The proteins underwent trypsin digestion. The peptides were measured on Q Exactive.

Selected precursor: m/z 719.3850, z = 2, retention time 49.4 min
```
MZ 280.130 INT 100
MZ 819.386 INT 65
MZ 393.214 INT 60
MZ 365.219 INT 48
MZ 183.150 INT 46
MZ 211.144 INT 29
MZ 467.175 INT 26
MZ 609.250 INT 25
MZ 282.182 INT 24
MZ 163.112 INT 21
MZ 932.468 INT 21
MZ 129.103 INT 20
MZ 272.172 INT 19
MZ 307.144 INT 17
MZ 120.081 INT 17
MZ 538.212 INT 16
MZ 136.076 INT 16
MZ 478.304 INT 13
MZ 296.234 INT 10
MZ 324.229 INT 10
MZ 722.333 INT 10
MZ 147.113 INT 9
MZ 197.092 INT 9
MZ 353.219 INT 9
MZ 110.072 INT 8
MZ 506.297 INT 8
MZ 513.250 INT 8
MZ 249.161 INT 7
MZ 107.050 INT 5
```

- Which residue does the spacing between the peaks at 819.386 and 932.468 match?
  Subtraction gives 113.082, which matches the residue mass of leucine or isoleucine (L/I) (113.084).

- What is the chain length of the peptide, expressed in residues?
  The peptide has 13 residues.

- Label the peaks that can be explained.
  280.130 is b_3; 819.386 is y_7; 393.214 is b_4; 365.219 is a_4; 183.150 is int(PL-CO); 211.144 is int(PL); 467.175 is y_3; 609.250 is y_5; 282.182 is int(APL); 932.468 is y_8; 129.103 is y_1-H2O; 307.144 is y_2; 538.212 is y_4; 478.304 is a_5; 324.229 is int(PLI); 722.333 is y_6; 147.113 is y_1; 353.219 is int(PLAA); 506.297 is b_5; 513.250 is int(PLAAC(+57.02))

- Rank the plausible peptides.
  (-17.03)-QAPLILPLAAC(+57.02)C(+57.02)K
Estimated probability: 99%
Alternative assignments: none